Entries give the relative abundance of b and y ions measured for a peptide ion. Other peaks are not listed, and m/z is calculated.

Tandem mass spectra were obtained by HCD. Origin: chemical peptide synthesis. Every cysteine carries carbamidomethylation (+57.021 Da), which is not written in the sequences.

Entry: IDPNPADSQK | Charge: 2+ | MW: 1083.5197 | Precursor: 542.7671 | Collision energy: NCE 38
147.113/5 y1
229.118/8 b2
275.171/3 y2
323.164/9 y6^2+
362.203/14 y3
380.185/3 y7^2+
428.712/9 y8^2+
477.230/10 y4
548.267/7 y5
645.320/100 y6
759.363/14 y7
856.416/16 y8
971.443/2 y9
//

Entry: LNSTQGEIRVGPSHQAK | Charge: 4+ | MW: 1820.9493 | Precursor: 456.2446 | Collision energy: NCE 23
147.113/3 y1
228.134/42 b2
315.166/5 b3
364.881/8 y10^3+
426.902/17 y12^3+
469.588/28 y13^3+
490.275/7 y9^2+
503.271/22 y14^3+
532.281/50 y15^3+
546.817/15 y10^2+
559.289/7 b16^3+
570.299/23 y5
611.339/10 y11^2+
639.849/100 y12^2+
667.352/3 y6
703.879/68 y13^2+
724.374/3 y7
754.402/23 y14^2+
797.918/5 y15^2+
802.911/13 b15^2+
//

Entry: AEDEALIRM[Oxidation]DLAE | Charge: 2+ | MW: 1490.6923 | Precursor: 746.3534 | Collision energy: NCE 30
148.060/55 y1
201.087/77 b2
219.098/82 y2
316.114/100 b3
445.157/18 b4
516.194/25 b5
580.766/36 b10^2+
629.278/41 b6
742.362/11 b7
750.345/67 y6
863.429/68 y7
898.463/16 b8
976.513/48 y8
1047.550/35 y9
1160.525/73 b10
1273.609/41 b11
1291.620/26 y11
1344.646/15 b12
//